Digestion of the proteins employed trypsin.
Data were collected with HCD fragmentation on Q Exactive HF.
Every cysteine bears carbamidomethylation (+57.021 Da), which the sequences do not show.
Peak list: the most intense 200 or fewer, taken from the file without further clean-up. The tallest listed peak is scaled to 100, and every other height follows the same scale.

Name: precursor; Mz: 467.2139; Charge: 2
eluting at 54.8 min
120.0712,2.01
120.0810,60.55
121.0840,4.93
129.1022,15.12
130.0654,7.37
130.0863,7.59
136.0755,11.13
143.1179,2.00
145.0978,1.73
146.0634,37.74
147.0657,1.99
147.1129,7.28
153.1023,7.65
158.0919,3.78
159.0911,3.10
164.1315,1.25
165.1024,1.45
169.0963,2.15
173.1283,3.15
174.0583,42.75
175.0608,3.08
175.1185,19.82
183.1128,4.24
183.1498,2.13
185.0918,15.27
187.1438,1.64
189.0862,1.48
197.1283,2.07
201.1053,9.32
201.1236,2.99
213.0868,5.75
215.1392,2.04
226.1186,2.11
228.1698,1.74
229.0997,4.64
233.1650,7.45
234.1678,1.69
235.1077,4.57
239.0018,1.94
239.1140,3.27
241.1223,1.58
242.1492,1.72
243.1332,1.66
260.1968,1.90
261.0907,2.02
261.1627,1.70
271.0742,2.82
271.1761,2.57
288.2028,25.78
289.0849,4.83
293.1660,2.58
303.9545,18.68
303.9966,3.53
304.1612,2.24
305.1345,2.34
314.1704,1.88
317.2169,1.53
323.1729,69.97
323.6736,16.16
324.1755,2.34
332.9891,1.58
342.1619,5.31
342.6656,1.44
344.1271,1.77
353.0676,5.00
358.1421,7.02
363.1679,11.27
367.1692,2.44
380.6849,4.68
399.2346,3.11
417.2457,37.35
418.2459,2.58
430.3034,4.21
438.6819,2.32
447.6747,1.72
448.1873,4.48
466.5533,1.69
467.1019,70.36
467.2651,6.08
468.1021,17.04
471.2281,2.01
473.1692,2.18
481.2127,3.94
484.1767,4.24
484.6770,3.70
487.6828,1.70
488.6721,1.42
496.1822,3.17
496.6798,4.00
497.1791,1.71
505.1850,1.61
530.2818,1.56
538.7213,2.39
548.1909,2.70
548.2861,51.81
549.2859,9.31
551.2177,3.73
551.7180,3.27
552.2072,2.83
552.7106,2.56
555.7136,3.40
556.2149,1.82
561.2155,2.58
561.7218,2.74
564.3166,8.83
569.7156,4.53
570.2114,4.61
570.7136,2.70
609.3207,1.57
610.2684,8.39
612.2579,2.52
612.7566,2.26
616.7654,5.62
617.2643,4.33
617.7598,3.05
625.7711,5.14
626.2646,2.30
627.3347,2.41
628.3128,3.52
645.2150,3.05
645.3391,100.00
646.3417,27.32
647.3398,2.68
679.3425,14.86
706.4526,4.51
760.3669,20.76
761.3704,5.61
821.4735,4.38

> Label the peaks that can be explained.
y1+ +R = 175.1185; y2+ +L = 288.2028; y3+ +E = 417.2457; y4+ +M = 548.2861; y5+ +P = 645.3391; y5++ = 323.1729; y6+ +D = 760.3669; y6++ = 380.6849; b1+ +(ac)-M = 174.0583; b2+ +D = 289.0849; y1-NH3+ = 158.0919; y2-NH3+ = 271.1761; y3-H2O+ = 399.2346; y5-NH3+ = 628.3128; y5-H2O++ = 314.1704; b2-H2O+ = 271.0742; a1+ = 146.0634; a2+ = 261.0907; a3+ = 358.1421; int. DP-CO = 185.0918; int. PM-CO = 201.1053; int. DP = 213.0868; int. EL-CO = 215.1392; int. PM = 229.0997; int. EL = 243.1332; int. DPM = 344.1271; int. PMEL = 471.2281; int. DPME = 473.1692; a1+ isotope = 147.0657; b1+ isotope = 175.0608; y5++ isotope = 323.6736; y5++ 2nd isotope = 324.1755; y3+ isotope = 418.2459; y4+ isotope = 549.2859; y5+ isotope = 646.3417; y5+ 2nd isotope = 647.3398; y6+ isotope = 761.3704

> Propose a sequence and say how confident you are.
1. (ac)-MDPMELR 99%
Probable co-eluting peptide: LDYILGLK (2+), giving y1+ = 147.1129; y2+ = 260.1968; y3+ = 317.2169; y4+ = 430.3034; y6+ = 706.4526; y7+ = 821.4735